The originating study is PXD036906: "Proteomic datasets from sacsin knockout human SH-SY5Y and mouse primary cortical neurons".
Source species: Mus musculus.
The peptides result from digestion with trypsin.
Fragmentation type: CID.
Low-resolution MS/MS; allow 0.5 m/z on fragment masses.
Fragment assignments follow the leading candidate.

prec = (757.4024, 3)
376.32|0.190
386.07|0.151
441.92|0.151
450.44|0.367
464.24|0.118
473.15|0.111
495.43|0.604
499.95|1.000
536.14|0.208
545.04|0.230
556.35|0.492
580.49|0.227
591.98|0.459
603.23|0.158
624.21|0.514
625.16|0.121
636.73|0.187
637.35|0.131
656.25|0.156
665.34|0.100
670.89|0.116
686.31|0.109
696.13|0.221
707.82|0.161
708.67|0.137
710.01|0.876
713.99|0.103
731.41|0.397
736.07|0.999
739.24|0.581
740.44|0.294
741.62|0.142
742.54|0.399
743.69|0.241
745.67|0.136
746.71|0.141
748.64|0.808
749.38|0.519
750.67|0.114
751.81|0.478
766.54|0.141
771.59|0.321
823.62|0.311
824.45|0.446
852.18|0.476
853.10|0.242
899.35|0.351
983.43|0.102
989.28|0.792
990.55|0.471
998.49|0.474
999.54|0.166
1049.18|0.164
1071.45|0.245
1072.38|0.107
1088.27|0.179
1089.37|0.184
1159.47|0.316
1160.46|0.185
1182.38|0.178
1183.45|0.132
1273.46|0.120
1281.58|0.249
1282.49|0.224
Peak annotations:
| m/z | ion |
|---|---|
| 580.49 | y_10 2+ |
| 591.98 | b_9 2+ |
| 624.21 | y_5 |
| 625.16 | y_5 iso1 |
| 636.73 | y_11 2+ |
| 656.25 | b_4 |
| 686.31 | y_12 2+ |
| 710.01 | b_11 2+ |
| 739.24 | y_6 |
| 766.54 | b_12 2+ |
| 824.45 | b_13 2+ |
| 852.18 | y_7 |
| 853.10 | y_7 iso1 |
| 899.35 | b_6 |
| 983.43 | b_16 2+ |
| 989.28 | y_8 |
| 998.49 | b_7 |
| 999.54 | b_7 iso1 |
| 1071.45 | y_9-NH3 |
| 1072.38 | y_9-NH3 iso1 |
| 1159.47 | y_10 |
| 1160.46 | y_10 iso1 |
| 1281.58 | b_10 |
| 1282.49 | b_10 iso1 |
Candidates, best first: {"[TMT6plex]-ALNQDQVIAVHIDNGFMR": "99%"}
PTMs: a TMT 6/10/11-plex tag on the N-terminus
Elemental formula: C96[13C]4H161N28[15N]O29S
Monoisotopic mass: 2269.1840 Da
Matched intensity: 40%
Cleavages seen: 10 of 17
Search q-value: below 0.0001
Protein: GMP synthase [glutamine-hydrolyzing] (Gmps, Q3THK7)
Residues: 259-276
Measured neutral mass: 2269.185 Da